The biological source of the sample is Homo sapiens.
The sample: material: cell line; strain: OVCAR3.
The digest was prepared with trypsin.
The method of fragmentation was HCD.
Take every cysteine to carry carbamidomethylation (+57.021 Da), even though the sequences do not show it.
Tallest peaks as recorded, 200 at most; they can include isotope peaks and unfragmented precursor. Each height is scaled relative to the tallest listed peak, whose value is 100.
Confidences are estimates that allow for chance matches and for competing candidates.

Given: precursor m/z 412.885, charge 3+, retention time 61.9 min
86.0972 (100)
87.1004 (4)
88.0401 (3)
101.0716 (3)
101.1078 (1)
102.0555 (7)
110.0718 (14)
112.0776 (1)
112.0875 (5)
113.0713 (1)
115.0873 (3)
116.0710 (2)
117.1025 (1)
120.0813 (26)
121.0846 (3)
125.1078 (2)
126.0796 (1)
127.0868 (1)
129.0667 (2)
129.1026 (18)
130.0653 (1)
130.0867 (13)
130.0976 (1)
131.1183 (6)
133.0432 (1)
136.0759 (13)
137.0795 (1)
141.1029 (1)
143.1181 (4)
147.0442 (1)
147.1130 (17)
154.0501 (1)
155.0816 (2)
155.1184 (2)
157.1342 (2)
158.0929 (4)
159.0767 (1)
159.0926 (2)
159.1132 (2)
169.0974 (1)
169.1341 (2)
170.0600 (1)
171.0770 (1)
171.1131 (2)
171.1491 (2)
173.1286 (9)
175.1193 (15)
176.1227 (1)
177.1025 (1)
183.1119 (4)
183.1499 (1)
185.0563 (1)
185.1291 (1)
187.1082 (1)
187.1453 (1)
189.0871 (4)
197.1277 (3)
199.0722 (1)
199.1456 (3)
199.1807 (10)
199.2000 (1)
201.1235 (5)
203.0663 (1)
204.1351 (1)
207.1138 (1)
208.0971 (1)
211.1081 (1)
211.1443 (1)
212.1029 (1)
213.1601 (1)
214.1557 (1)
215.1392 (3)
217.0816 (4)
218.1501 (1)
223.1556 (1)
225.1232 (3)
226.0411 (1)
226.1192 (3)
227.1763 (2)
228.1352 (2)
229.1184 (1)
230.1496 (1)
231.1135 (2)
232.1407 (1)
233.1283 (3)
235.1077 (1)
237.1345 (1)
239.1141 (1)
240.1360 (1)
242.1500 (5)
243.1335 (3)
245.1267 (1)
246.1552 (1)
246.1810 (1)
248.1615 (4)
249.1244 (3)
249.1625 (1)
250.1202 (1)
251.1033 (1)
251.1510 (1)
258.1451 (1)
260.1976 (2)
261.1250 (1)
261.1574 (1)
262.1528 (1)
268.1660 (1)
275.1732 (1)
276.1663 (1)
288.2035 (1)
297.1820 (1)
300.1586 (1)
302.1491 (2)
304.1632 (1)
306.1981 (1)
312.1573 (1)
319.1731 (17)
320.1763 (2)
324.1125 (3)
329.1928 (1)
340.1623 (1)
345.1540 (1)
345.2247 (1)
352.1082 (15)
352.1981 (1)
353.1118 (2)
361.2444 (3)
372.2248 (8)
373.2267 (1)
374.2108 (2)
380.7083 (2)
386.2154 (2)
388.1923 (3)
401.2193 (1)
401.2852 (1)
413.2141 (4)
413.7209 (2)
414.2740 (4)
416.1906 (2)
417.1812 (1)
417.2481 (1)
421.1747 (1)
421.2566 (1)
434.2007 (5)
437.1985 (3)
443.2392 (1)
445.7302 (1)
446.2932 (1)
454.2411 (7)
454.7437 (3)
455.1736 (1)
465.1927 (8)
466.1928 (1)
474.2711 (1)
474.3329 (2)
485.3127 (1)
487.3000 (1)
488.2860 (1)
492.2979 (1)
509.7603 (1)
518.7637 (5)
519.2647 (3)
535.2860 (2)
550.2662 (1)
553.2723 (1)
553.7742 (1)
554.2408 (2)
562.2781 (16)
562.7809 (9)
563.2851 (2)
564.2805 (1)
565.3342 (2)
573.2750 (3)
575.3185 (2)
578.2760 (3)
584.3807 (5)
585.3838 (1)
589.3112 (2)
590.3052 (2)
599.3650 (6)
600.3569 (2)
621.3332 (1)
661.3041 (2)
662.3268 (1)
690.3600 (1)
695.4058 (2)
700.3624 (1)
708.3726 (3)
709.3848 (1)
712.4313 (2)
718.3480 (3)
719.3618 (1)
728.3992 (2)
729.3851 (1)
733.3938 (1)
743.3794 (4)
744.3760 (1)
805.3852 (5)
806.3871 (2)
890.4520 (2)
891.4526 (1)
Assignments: 175.1193: y1 | 262.1528: y2 | 319.1731: y3 | 434.2007: y4 | 590.3052: y5 | 352.1981: y6(2+) | 380.7083: y7(2+) | 454.2411: y8(2+) | 518.7637: y9(2+) | 562.2781: y10(2+) | 201.1235: b2 | 158.0929: y1-NH3 | 245.1267: y2-NH3 | 302.1491: y3-NH3 | 416.1906: y4-H2O | 573.2750: y5-NH3 | 743.3794: y7-NH3 | 890.4520: y8-NH3 | 445.7302: y8-NH3(2+) | 509.7603: y9-H2O(2+) | 553.2723: y10-H2O(2+) | 183.1119: b2-H2O | 312.1573: b3-H2O | 173.1286: a2 | 143.1181: internal GI-CO | 171.1131: internal GI | 189.0871: internal SE-CO | 199.0722: internal SE-H2O | 217.0816: internal SE | 421.1747: internal SEFG | 86.0972: L/I immonium | 102.0555: E immonium | 112.0875: R-NH3 immonium | 120.0813: F immonium | 87.1004: L/I immonium+i | 121.0846: F immonium+i | 176.1227: y1+i | 320.1763: y3+i | 454.7437: y8(2+)+i | 519.2647: y9(2+)+i | 553.7742: y10-H2O(2+)+i | 562.7809: y10(2+)+i | 563.2851: y10(2+)+2i | 744.3760: y7-NH3+i | 891.4526: y8-NH3+i
Candidates:
- LSEFGIRN[Deamidated]GSR | 99%
Modified residues: deamidation on N8
Theoretical neutral mass: 1235.6258 Da
Share of listed intensity explained: 46%
Source protein: SUMO-activating enzyme subunit 2 (UBA2, Q9UBT2)
Position in protein: 506-516
Observed mass: 1235.633 Da
Order taken from the database: none